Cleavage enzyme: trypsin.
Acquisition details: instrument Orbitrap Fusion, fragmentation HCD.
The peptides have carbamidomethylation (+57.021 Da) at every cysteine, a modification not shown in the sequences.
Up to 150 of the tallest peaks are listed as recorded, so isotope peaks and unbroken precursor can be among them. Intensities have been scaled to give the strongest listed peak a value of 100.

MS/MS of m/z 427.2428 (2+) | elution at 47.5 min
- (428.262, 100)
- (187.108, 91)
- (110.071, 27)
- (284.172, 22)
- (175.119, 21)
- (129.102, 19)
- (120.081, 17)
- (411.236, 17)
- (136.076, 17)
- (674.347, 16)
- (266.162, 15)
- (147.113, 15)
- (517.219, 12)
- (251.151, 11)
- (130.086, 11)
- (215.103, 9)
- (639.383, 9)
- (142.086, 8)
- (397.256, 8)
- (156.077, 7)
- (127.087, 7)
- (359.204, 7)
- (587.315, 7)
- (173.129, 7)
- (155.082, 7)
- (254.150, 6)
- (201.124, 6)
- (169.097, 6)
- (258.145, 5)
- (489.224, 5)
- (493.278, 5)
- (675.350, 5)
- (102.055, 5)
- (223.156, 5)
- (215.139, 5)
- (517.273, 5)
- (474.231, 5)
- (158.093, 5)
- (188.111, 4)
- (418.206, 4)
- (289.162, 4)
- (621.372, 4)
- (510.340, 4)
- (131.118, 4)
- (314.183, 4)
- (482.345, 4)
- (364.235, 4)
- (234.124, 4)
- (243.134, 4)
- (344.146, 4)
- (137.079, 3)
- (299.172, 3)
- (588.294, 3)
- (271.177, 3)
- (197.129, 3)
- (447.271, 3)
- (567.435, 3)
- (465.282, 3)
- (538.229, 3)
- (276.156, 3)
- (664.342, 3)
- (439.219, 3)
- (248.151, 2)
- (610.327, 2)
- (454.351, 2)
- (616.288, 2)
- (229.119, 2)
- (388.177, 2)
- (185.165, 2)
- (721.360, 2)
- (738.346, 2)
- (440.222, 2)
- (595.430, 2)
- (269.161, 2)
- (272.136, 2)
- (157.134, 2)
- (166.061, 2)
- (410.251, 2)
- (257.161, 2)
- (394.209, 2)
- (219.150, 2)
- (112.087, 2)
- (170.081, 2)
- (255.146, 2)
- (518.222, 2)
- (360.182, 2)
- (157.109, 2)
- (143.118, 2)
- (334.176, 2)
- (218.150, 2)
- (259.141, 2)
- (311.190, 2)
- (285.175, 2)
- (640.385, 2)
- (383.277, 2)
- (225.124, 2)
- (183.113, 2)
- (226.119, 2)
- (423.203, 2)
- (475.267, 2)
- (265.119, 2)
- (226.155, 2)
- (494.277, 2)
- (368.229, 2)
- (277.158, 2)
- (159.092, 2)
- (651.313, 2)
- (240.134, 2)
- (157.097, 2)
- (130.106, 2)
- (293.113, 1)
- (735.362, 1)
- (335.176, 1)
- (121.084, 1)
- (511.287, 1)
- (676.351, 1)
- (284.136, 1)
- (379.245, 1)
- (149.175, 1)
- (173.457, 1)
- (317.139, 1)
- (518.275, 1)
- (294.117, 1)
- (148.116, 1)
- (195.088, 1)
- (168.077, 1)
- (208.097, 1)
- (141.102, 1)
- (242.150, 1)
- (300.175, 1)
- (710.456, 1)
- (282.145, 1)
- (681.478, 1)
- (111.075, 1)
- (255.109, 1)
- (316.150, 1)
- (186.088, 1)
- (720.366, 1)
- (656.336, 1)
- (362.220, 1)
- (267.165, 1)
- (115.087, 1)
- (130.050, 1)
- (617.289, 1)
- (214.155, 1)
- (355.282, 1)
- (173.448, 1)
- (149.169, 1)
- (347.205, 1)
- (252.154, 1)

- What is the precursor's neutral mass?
  A neutral mass of 852.471 Da follows from (m/z − 1.00728) × 2.

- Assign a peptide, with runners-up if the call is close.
  DVEILHK
Reliability: 98%

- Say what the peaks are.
  immonium E (102.055), immonium H (110.071), immonium H iso1 (111.075), y1-H2O (129.102), y1-NH3 (130.086), y1-H2O iso1 (130.106), y1 (147.113), y1 iso1 (148.116), a2 (187.108), a2 iso1 (188.111), b2 (215.103), y2-H2O (266.162), y2-H2O iso1 (267.165), y2 (284.172), y2 iso1 (285.175), y5-H2O 2+ (311.190), a3 (316.150), b3 (344.146), internal ILH (364.235), y3-H2O (379.245), y3 (397.256), b4-H2O (439.219), internal EILH (493.278), internal EILH iso1 (494.277), y4 (510.340), y5-H2O (621.372), y5 (639.383), y5 iso1 (640.385)

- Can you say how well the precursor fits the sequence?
  Computed m/z 427.2425, giving +0.6 ppm error.

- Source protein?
  Glycerophosphodiester phosphodiesterase family protein (glpQ2, D5RDJ7), residues 197 to 203.

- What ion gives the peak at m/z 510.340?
  The ion y4 accounts for m/z 510.340: the last 4 residues (ILHK), charge 1+.